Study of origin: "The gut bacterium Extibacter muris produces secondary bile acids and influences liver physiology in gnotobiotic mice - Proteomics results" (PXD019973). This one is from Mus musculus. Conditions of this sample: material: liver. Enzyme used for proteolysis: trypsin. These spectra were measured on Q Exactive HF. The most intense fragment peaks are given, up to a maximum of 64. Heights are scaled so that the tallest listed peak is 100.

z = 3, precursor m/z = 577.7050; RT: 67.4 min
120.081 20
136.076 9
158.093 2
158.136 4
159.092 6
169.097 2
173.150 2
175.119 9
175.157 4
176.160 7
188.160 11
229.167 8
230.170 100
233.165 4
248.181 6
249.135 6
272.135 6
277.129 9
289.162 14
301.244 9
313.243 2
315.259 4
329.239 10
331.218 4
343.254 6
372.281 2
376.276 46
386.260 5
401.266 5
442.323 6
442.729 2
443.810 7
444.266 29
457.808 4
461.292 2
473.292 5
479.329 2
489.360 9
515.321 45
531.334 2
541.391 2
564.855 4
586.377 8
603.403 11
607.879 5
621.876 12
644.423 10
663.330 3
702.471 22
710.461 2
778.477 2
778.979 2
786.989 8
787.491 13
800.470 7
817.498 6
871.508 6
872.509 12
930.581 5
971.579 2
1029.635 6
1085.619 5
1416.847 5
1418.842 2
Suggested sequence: (tmt)-VDK(tmt)LDVNIK(tmt) 99%
Modifications: a TMT 6/10/11-plex tag on the N-terminus, a TMT 6/10/11-plex tag on K3 and a TMT 6/10/11-plex tag on K9 | Calculated monoisotopic mass: 1730.0911 Da | Precursor mass error: +1.2 ppm | Source protein: Synaptosomal-associated protein 29 (Snap29, Q9ERB0) | Species: Mus musculus | Measured neutral mass: 1730.093 Da | Residues whose order the peaks leave open: none
Labelled peaks: 230.170 whole tag | 376.276 y1 | 515.321 b5^2 | 444.266 b2 | 702.471 y4 | 621.876 b7^2 | 603.403 y3 | 329.239 b1 | 644.423 y7^2 | 489.360 y2 | 301.244 a1 | 586.377 y3-NH3 | 800.470 y5-NH3 | 817.498 y5 | 1029.635 b5 | 401.266 b3^2 | 930.581 y6 | 473.292 int(DK(tmt)) | 457.808 b4^2 | 564.855 b6^2